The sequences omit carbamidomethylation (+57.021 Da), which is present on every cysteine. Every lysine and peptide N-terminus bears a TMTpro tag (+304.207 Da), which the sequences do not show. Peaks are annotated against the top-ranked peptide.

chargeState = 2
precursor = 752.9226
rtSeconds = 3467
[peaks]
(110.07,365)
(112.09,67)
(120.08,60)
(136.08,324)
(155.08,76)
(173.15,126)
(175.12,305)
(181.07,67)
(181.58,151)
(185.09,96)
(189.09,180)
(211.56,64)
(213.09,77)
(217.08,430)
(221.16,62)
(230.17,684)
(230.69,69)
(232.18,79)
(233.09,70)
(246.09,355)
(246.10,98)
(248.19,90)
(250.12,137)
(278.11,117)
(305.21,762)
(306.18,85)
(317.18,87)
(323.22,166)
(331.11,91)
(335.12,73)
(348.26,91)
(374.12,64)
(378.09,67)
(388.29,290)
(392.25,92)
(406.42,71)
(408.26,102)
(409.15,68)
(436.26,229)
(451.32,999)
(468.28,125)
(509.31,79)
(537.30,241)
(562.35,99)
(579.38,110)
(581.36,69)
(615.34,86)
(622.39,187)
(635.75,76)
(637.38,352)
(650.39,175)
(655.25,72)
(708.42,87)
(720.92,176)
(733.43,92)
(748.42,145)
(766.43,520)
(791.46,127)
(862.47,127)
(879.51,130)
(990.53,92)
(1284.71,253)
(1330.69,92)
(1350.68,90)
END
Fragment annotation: y1 +K 451.32, y2 +Q 579.38, y3 +E 708.42, b1 +M 436.26, b2 +T 537.30, b3 +I 650.39, y2-NH3 562.35, y4-CH4SO 791.46, b4-CH4SO 733.43, b5-CH4SO 862.47, b6-CH4SO 990.53, a1 408.26, a2 509.31, a3 622.39, precursor-CH4SO 2+ 720.92, tag ion 305.21
Suggested sequence: MTIM[+15.9949]EQK, 0.98
Molecular formula: C52[13C]14H115N11[15N]4O19S2
Calculated mass: 1503.8286 Da
Mass error: +1.3 ppm
Explained intensity: 33%
Backbone bonds with an ion: 6 of 6
Taxon: Mus musculus
Precursor neutral mass: 1503.831 Da

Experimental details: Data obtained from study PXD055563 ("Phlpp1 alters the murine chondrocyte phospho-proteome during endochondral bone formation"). The sample analysed here came from Mus musculus. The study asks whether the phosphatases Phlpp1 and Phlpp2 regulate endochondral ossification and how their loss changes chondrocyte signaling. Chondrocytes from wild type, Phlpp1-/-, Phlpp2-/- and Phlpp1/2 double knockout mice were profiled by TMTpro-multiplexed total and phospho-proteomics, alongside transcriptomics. Sample conditions: material: chondrocytes; extract: total protein (unenriched); fraction: 07. Digestion was done with trypsin. The mass spectrometer used for acquisition was Orbitrap Fusion Lumos.